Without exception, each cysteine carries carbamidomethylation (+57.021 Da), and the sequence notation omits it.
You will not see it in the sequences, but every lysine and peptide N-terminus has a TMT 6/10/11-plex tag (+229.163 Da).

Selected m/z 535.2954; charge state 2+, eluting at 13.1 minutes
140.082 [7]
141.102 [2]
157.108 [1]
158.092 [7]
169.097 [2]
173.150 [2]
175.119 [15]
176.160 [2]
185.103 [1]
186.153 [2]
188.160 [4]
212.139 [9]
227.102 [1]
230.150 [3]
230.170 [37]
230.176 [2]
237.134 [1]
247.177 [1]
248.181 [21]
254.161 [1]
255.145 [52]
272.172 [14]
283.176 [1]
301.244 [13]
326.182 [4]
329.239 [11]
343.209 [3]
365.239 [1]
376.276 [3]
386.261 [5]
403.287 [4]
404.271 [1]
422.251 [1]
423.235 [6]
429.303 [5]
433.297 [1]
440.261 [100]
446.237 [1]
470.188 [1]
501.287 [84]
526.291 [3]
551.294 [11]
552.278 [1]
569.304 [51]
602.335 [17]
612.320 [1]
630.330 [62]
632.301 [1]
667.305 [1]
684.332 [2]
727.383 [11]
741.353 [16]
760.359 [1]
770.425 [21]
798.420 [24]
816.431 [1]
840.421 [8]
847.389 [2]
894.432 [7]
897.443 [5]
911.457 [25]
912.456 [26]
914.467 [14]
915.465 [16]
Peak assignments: 440.261 [y4] | 501.287 [b3] | 630.330 [b4] | 255.145 [y2-17] | 569.304 [y5] | 230.170 [whole tag] | 798.420 [b6] | 770.425 [a6] | 602.335 [a4] | 741.353 [y7] | 175.119 [y1] | 272.172 [y2] | 301.244 [a1] | 727.383 [b5] | 329.239 [b1] | 551.294 [y5-18] | 158.092 [y1-17] | 423.235 [y4-17] | 386.261 [b2] | 326.182 [y3-17] | 526.291 [precursor-18(2+)] | 343.209 [y3] | 169.097 [internal PA] | 684.332 [y6] | 141.102 [internal PA-28] | 227.102 [internal EP] | 552.278 [y5-17] | 157.108 [y1-18] | 667.305 [y6-17] | 422.251 [y4-18] | 612.320 [b4-18] | 254.161 [y2-18]
Sequences that fit: {"VGDEPAPR": "near certain, 99%"}
Modifications: only the fixed ones
Calculated mass: 1068.5767 Da
Precursor mass error: -0.4 ppm
Bond coverage: 7 of 7
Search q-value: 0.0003
Residues the ladder does not order: none

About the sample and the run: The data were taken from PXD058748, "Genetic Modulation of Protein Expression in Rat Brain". In terms of species, the sample is from Rattus norvegicus. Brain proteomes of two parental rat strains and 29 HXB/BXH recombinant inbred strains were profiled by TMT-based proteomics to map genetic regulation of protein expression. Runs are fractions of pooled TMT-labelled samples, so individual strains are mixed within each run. The sample: material: whole brain. Protein digestion was performed with trypsin. Data were collected with HCD fragmentation on Orbitrap Fusion.